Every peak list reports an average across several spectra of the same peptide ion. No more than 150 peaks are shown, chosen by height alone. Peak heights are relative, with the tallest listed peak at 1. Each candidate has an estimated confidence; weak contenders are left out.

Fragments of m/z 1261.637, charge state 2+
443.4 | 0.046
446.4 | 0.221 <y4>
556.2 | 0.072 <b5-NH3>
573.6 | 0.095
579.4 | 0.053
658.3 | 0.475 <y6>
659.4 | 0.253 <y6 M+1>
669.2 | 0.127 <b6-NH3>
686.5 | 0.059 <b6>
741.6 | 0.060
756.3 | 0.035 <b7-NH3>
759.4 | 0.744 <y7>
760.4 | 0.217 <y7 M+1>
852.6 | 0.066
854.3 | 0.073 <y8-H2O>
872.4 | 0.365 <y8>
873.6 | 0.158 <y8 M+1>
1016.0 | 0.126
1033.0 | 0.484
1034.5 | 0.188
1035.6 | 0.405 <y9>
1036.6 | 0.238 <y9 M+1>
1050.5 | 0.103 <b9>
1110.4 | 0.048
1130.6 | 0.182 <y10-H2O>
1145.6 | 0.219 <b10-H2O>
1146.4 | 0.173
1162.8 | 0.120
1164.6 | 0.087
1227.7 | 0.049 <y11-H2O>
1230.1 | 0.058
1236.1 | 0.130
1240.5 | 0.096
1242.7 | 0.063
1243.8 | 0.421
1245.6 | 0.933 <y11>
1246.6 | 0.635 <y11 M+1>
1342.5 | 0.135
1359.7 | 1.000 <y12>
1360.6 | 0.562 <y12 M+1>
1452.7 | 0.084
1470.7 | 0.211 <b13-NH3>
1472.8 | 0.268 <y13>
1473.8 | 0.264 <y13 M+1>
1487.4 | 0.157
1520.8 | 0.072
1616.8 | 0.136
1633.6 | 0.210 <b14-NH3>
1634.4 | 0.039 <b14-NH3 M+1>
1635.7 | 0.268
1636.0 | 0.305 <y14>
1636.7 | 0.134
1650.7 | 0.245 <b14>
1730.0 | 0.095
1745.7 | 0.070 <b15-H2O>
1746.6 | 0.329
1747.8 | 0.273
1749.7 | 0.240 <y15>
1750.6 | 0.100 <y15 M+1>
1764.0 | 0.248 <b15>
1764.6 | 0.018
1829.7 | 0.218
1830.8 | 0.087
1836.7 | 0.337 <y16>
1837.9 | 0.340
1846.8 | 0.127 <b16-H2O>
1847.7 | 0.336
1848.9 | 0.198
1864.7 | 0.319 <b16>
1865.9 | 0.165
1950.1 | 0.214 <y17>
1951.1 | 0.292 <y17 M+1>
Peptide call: QDTDILSNYINPLYLTPDGIEK
Est. probability: 99%
Close rivals: none found
Modified residues: none
Theoretical neutral mass: 2521.2588 Da
Bond coverage: 12 of 21
Source protein: Prolyl 3,4-dihydroxylase ofd1 (ofd1, Q11120)

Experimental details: The sample was taken from Schizosaccharomyces pombe. Peptides were fragmented with CID. Fragment masses are of low resolution, good to about 0.5 m/z.